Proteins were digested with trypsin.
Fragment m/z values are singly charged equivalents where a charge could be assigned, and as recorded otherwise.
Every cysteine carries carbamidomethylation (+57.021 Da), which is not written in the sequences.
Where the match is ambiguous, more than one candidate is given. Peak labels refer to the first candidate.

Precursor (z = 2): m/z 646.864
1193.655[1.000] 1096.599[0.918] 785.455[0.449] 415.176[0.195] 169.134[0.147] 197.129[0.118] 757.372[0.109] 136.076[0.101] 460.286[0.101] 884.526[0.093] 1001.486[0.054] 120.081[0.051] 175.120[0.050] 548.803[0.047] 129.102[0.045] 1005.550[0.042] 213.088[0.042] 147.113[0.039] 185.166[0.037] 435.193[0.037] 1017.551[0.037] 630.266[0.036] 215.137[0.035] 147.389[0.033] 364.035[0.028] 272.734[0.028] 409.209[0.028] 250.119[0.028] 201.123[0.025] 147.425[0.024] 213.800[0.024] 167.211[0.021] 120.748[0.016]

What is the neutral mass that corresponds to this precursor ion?
1291.713 Da, calculated as (m/z − 1.00728) × 2.

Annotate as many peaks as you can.
ion	m/z
y1 +R	175.120
y4 +ALT	460.286
y7 +PLD	785.455
y8 +V	884.526
y10 +PD	1096.599
y10²⁺	548.803
y11 +P	1193.655
b2 +VP	197.129
b4 +PD	409.209
b10	1017.551
a2	169.134
PD internal	213.088
LT internal	215.137

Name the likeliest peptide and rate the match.
VPPDVPLDALTR
Certainty: 99%

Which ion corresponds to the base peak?
For m/z 1193.655, the assignment is y11: the last 11 residues (PPDVPLDALTR), charge 1+.

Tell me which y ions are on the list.
y1, y4, y7, y8, y10 and y11.

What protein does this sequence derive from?
Retinal-specific ATP-binding cassette transporter-like isoform X1 (LOC113505221, A0A7E5WS46, Trichoplusia ni), residues 899 to 910.

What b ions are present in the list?
b2, b4 and b10.